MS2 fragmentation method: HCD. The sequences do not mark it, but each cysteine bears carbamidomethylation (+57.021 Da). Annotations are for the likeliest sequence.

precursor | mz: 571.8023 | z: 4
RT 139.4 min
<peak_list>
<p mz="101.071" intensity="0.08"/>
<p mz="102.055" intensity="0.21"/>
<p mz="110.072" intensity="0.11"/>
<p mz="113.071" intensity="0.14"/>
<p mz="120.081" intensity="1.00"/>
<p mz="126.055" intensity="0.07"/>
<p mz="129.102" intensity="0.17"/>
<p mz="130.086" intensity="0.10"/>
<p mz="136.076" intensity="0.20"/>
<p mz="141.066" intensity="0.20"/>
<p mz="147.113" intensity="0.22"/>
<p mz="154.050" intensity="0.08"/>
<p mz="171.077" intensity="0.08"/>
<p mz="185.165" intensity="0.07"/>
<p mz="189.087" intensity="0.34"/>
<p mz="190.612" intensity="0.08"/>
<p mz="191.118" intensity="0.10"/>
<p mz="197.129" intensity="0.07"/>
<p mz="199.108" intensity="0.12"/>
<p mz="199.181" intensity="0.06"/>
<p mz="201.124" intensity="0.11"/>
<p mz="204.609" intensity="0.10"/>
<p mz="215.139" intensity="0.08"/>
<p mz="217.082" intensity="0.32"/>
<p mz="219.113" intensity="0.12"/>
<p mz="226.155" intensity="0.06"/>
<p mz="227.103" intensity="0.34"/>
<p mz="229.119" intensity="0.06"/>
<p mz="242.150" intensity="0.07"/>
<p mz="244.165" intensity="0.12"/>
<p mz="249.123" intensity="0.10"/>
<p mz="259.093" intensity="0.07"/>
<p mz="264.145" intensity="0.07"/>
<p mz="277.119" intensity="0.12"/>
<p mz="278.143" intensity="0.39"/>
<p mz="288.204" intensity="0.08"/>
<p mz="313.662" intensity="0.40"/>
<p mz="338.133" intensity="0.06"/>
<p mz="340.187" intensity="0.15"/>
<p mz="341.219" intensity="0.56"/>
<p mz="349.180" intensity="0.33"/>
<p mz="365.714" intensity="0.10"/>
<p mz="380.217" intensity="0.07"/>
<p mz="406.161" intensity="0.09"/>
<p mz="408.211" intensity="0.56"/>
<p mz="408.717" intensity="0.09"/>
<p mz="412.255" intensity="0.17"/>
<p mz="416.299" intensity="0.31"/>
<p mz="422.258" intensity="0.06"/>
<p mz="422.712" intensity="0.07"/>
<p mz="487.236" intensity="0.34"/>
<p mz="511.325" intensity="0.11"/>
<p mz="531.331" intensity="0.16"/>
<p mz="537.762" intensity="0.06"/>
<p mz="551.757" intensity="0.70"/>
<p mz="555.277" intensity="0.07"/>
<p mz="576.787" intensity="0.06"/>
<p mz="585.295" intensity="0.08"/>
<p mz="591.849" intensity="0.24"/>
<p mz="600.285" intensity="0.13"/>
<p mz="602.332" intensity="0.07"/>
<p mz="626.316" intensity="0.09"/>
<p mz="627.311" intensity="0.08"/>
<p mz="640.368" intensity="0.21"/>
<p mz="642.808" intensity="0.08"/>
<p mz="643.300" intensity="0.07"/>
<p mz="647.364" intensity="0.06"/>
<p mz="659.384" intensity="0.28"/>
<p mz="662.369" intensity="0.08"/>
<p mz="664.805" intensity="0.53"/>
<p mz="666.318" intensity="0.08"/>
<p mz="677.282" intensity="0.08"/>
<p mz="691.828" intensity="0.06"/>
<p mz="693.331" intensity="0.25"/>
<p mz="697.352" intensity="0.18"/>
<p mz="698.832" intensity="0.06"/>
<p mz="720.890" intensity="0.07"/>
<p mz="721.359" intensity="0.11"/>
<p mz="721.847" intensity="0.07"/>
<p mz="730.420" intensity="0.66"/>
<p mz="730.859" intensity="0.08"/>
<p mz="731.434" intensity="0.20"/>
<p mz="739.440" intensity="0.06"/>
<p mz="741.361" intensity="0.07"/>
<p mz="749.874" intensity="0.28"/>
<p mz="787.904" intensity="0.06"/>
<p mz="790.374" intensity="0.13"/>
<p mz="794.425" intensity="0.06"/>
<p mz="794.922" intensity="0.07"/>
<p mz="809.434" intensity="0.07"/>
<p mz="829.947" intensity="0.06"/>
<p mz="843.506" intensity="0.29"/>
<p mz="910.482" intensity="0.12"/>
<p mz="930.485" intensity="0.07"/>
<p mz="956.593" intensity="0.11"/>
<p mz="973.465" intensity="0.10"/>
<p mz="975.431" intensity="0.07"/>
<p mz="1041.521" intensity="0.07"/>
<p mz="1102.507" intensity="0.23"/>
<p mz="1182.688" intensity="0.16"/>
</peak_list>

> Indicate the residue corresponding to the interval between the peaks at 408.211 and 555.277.
Peak-to-peak difference 147.066; matches phenylalanine (F), residue mass 147.068.

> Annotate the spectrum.
101.071 → immonium Q
102.055 → immonium E
110.072 → immonium H
120.081 → immonium F
129.102 → y1-H2O
130.086 → y1-NH3
147.113 → y1
191.118 → int. FA-CO
199.108 → int. EP-CO
201.124 → int. DI-CO
204.609 → b4^2+
219.113 → int. FA
227.103 → int. EP
229.119 → int. DI
249.123 → int. FE-CO
259.093 → int. EE
277.119 → int. FE
278.143 → b5^2+
313.662 → b6^2+
340.187 → int. PEL
349.180 → b7^2+
365.714 → y6^2+
380.217 → a4
406.161 → int. FEE
408.211 → b4
416.299 → y3
422.258 → y7^2+
422.712 → b8^2+
487.236 → b9^2+
531.331 → y4
551.757 → b10^2+
555.277 → b5
585.295 → b16^3+
591.849 → y10^2+
600.285 → b11^2+
626.316 → b6
647.364 → y11-H2O^2+
659.384 → y5
664.805 → b12^2+
697.352 → b7
720.890 → y12^2+
730.420 → y6
794.425 → y13^2+
794.922 → y13^2+ 13C
829.947 → y14^2+
843.506 → y7
930.485 → y16-NH3^2+
956.593 → y8
973.465 → b9
1102.507 → b10
1182.688 → y10

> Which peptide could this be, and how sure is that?
  RGGHFAAFEEPELLAQDIRK (99%)